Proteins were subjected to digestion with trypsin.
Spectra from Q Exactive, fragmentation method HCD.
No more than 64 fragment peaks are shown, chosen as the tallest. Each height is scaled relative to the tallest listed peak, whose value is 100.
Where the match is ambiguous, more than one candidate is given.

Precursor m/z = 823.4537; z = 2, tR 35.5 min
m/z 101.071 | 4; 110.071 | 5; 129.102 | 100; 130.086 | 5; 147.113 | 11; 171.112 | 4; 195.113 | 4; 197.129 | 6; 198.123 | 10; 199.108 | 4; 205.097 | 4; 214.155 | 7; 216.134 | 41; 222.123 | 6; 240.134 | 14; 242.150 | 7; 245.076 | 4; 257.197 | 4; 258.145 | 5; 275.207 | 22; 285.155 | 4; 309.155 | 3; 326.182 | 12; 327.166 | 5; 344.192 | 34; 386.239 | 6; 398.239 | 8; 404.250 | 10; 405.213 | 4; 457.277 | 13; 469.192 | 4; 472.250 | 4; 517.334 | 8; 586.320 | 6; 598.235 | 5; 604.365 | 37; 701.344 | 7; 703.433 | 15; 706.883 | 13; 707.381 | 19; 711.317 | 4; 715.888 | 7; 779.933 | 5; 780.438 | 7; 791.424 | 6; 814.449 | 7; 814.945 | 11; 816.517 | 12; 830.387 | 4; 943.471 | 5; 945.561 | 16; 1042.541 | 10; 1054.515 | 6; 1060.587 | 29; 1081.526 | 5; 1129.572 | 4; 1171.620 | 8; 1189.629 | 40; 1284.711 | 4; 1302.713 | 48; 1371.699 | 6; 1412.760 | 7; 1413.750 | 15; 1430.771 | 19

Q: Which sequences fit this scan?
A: SKQLEDELVSLQ[+0.9840]KK
ID confidence: near certain, 99%

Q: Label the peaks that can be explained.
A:
- imm. Q, 101.071
- y1-H2O, 129.102
- y1-NH3, 130.086
- y1, 147.113
- b2-H2O, 198.123
- b2-NH3, 199.108
- QL-CO internal, 214.155
- b2, 216.134
- QL internal, 242.150
- ED internal, 245.076
- y2-H2O, 257.197
- Q[+0.9840]K internal, 258.145
- y2, 275.207
- b3-H2O, 326.182
- b3-NH3, 327.166
- b3, 344.192
- y3-H2O, 386.239
- y3, 404.250
- b4, 457.277
- y4, 517.334
- b5, 586.320
- y5, 604.365
- b6, 701.344
- y6, 703.433
- y12-H2O++, 706.883
- y12-NH3++, 707.381
- y12++, 715.888
- y13++, 779.933
- y13++ iso1, 780.438
- precursor-H2O++, 814.449
- precursor-NH3++, 814.945
- y7, 816.517
- b7, 830.387
- b8, 943.471
- y8, 945.561
- b9, 1042.541
- y9, 1060.587
- b10, 1129.572
- y10-H2O, 1171.620
- y10, 1189.629
- y11-H2O, 1284.711
- y11, 1302.713
- b12, 1371.699
- y12-H2O, 1412.760
- y12-NH3, 1413.750
- y12, 1430.771

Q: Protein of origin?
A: Tropomyosin alpha-1 chain (TPM1, P09493), residues 36 to 49.

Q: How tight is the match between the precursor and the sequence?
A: The computed m/z is 823.4540; the error is therefore -0.3 ppm.